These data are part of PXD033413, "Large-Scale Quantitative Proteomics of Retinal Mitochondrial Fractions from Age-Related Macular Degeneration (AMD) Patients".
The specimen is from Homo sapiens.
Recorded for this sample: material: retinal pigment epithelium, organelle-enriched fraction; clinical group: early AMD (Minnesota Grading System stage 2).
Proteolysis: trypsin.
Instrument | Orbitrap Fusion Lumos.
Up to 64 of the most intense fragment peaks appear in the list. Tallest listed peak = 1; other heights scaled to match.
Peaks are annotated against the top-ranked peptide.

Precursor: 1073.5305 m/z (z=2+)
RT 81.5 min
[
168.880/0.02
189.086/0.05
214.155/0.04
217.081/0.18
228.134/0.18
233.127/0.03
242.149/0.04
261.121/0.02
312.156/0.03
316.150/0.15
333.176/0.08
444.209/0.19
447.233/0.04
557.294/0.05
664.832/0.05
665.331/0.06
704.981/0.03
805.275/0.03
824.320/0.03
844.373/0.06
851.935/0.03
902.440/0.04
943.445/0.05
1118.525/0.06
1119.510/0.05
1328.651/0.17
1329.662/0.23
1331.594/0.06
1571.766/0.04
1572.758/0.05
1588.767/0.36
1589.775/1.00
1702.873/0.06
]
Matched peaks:
- y4, 447.23
- y8, 902.44
- y10 +SE, 1118.53
- y12 +PL, 1328.65
- y12 2+, 664.83
- y14 +PY, 1588.77
- b2 +SE, 217.08
- b3 +V, 316.15
- b4 +Q, 444.21
- b5 +I, 557.29
- y14-NH3, 1571.77
- a2, 189.09
- y12 2+ isotope, 665.33
- y12 isotope, 1329.66
- y14-NH3 isotope, 1572.76
- y14 isotope, 1589.78
Rank 1: SEVQIPYPLSENNQVQSGR picked at isotope +1 90%
Mods: none
Explained intensity: 77%
Bond coverage: 8 of 18